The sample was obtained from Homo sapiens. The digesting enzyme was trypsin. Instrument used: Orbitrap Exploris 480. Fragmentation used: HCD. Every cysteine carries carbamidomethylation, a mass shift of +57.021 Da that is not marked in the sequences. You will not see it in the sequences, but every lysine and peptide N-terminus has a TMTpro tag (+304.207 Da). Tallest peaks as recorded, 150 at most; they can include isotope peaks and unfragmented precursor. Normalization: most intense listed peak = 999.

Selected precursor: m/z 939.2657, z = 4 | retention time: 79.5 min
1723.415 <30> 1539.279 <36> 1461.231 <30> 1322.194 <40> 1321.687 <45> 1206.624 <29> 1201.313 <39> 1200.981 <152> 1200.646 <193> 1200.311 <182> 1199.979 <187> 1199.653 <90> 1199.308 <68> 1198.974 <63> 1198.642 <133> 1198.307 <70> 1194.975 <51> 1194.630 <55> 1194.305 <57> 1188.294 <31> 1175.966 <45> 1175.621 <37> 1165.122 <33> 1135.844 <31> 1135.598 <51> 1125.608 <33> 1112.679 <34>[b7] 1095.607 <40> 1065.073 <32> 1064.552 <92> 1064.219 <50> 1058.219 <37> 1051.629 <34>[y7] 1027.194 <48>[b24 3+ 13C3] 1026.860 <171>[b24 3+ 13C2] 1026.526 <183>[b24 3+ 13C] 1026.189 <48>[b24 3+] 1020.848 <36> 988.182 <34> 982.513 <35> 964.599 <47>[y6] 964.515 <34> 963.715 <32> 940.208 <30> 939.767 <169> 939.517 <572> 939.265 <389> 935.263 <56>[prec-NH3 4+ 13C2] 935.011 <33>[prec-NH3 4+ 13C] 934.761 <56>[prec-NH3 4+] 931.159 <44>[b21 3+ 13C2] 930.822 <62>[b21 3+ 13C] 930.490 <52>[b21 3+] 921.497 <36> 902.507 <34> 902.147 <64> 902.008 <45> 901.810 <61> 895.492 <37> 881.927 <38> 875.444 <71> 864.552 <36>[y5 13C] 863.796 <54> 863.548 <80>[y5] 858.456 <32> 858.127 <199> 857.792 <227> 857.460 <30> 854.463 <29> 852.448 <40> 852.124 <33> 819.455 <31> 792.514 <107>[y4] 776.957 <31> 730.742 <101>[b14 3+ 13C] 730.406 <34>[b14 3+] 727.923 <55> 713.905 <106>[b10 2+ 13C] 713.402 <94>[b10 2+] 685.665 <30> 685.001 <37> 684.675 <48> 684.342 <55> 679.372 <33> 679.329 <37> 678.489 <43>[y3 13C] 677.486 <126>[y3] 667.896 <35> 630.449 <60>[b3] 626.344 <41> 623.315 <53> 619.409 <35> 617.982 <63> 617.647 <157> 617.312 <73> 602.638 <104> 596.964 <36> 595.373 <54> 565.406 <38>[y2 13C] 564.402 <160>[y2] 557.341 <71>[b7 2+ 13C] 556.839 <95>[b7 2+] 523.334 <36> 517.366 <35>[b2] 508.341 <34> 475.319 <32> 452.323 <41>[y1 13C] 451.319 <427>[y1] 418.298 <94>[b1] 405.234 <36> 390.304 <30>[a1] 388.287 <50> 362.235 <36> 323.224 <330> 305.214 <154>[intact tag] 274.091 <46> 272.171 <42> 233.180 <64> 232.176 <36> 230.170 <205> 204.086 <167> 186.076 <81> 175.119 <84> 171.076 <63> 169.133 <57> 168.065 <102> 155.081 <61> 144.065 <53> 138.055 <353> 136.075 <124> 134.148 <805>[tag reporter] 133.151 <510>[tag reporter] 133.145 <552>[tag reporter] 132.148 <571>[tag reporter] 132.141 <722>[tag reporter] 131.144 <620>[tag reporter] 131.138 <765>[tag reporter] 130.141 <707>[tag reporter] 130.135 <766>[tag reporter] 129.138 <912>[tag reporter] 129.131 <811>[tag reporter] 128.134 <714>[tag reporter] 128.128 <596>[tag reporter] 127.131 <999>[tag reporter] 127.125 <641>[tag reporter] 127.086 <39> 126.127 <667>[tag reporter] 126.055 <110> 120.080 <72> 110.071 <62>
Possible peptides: {"LVIPNRDPTDESKDSSGPANSTADLLK isolated at M+1": "toss-up, 60%", "LVIPNRDPTDESKDSSGPAN[+0.9840]STADLLK": "long shot, 20%", "other": "long shot, 20%"}
Precursor neutral mass: 3753.034 Da (M+1 peak)